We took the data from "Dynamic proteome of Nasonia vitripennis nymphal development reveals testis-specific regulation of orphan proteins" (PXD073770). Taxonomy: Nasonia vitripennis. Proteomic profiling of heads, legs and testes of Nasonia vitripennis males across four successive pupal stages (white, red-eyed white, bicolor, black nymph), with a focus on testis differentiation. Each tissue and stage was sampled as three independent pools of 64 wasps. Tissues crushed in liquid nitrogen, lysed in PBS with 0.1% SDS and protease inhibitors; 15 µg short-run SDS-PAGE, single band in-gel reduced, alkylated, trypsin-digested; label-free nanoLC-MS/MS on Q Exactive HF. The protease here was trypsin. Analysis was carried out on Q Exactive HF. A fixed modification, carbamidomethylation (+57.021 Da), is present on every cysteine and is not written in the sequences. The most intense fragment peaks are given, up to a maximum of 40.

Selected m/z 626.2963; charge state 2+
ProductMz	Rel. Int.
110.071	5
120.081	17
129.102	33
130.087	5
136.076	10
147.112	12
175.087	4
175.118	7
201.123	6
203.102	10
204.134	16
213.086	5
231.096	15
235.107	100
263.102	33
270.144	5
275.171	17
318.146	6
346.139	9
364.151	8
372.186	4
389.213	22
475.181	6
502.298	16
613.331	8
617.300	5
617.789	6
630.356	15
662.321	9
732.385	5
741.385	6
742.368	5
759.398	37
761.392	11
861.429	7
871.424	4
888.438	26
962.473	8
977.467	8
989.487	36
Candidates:
- DFTEEQLNAGK, probability 99%
Mods: none | Theoretical neutral mass: 1250.5779 Da | Matched intensity: 81% | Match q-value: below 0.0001 | Protein match: Calponin (100114168, A0A7M7LIR2) | Taxon: Nasonia vitripennis | Neutral mass: 1250.578 Da | Stretches of unproven order: D1-F2
Peak annotations: 120.08 [F immonium] | 129.10 [y1-H2O] | 130.09 [y1-NH3] | 147.11 [y1] | 203.10 [int(TE-CO)] | 204.13 [y2] | 213.09 [int(TE-H2O)] | 231.10 [int(TE)] | 235.11 [a2] | 263.10 [b2] | 275.17 [y3] | 346.14 [b3-H2O] | 364.15 [b3] | 372.19 [y4-NH3] | 389.21 [y4] | 475.18 [b4-H2O] | 502.30 [y5] | 613.33 [y6-NH3] | 630.36 [y6] | 741.39 [y7-H2O] | 742.37 [y7-NH3] | 759.40 [y7] | 888.44 [y8] | 989.49 [y9]